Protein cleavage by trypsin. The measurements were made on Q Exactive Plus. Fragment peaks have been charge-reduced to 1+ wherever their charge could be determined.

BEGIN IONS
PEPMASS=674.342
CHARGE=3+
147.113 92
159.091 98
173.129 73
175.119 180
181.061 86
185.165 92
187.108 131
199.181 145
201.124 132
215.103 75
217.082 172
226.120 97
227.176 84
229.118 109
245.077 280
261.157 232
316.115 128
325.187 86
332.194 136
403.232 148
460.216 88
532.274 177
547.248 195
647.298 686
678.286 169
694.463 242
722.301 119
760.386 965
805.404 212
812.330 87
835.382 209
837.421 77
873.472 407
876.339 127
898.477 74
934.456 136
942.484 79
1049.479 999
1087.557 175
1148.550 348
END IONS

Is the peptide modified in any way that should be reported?
No modification to report.

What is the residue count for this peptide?
18 residues long.

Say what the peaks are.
[(1049.48, "b9"), (760.39, "y7"), (647.30, "y6"), (873.47, "y8"), (1148.55, "b10"), (245.08, "b2"), (261.16, "y2"), (835.38, "b7"), (532.27, "y5"), (1087.56, "y10"), (217.08, "a2"), (403.23, "y4"), (199.18, "int(IL-CO)"), (332.19, "y3"), (934.46, "b8"), (201.12, "int(LD-CO)"), (187.11, "int(VD-CO)"), (316.12, "int(EEG)"), (722.30, "b6"), (229.12, "int(LD)"), (147.11, "y1"), (227.18, "int(IL)"), (215.10, "int(VD)")]

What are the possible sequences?
DEEGKYLVDVILDEAANK - 99%

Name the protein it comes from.
6-phosphogluconate dehydrogenase, decarboxylating (DP202_25865, A0A330G227), residues 243 to 260; it is shared, with other genes numbering 4.

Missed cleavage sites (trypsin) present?
Yes, 1: after K5.

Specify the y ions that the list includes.
y1, y2, y3, y4, y5, y6, y7, y8 and y10.

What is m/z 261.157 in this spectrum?
Ion y2 is the peak at m/z 261.157: the last 2 residues (NK), charge 1+.